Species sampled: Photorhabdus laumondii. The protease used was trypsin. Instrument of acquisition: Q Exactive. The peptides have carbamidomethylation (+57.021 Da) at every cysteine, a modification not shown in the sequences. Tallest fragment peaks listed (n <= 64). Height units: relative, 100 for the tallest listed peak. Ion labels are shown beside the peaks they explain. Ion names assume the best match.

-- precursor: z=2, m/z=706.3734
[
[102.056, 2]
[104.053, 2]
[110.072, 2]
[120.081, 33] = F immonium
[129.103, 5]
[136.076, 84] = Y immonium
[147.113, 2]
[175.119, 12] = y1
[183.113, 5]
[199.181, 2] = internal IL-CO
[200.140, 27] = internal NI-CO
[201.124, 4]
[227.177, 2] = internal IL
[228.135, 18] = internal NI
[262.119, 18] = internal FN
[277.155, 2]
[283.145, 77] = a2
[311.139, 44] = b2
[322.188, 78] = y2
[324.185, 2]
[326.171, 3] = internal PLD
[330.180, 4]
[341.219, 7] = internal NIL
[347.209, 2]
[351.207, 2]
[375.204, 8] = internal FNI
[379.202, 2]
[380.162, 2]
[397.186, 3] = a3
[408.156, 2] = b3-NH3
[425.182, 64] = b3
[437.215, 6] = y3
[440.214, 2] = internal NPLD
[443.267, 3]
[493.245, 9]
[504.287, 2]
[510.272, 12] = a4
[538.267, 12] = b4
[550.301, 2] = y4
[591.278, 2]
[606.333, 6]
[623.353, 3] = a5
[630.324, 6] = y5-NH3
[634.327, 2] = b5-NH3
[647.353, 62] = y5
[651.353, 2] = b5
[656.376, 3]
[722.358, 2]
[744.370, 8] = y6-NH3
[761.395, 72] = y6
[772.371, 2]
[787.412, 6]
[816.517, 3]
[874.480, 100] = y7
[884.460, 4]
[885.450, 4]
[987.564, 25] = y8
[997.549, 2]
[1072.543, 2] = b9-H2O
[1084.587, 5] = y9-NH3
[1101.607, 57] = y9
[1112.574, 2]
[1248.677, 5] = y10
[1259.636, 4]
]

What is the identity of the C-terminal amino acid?
Arginine [R].

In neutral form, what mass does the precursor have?
Evaluating 2 × (m/z − 1.00728) gives 1410.732 Da.

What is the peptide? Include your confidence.
YFNILNPLDFR
Estimated probability: 0.99

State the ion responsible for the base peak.
m/z 874.480 is due to y7, that is, the last 7 residues (LNPLDFR), charge 1+.

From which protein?
tRNA uridine(34) hydroxylase (trhO, Q7N5W3), residues 32 to 42.

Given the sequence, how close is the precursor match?
Referenced to the computed m/z of 706.3721, the error is +1.9 ppm.